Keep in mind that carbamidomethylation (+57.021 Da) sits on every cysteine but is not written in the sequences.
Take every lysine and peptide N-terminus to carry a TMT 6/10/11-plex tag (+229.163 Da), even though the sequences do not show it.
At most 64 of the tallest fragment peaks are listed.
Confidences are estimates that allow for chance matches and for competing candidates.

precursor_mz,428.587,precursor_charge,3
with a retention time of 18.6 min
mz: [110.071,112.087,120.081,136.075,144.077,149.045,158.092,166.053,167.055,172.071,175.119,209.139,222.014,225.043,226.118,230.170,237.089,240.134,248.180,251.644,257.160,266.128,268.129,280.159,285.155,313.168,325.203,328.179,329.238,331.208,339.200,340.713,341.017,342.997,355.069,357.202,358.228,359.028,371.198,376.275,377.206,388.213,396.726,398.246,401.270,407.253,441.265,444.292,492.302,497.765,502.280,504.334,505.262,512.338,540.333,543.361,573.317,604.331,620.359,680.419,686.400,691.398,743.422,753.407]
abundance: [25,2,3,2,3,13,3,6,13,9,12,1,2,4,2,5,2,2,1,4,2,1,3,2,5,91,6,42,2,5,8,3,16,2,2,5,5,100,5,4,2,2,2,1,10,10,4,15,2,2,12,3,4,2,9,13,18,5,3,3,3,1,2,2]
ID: M(+15.99)QVHVIGVR [99%]
Modified residues: oxidation on M1; Formula: C53[13C]4H99N16[15N]O14S; Matched intensity: 23%; Protein match: TetR/AcrR family transcriptional regulator (DQK91_08460, A0A6P1ZHU3); Position in protein: 105-113; Measured neutral mass: 1282.739 Da; Order not shown by the fragments: G7-V8
Fragment assignments: 110.071 (imm. H), 112.087 (imm. R-NH3), 158.092 (y_1-NH3), 175.119 (y_1), 230.170 (intact tag), 257.160 (y_2-NH3), 331.208 (y_3), 340.713 (y_6(2+)), 371.198 (b_4(2+)), 377.206 (b_1), 407.253 (precursor-CH4SO(3+)), 441.265 (b_2-CH4SO), 444.292 (y_4), 505.262 (b_2), 540.333 (b_3-CH4SO), 543.361 (y_5), 604.331 (b_3), 680.419 (y_6)

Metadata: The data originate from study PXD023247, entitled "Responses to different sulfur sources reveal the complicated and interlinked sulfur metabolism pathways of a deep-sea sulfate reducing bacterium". The material is from Oceanidesulfovibrio marinus. Sample conditions: run type: fraction series; strain: CS1; material: cells. Peptides were produced with trypsin as the protease. Fragment spectra were generated by HCD and measured on Q Exactive Plus.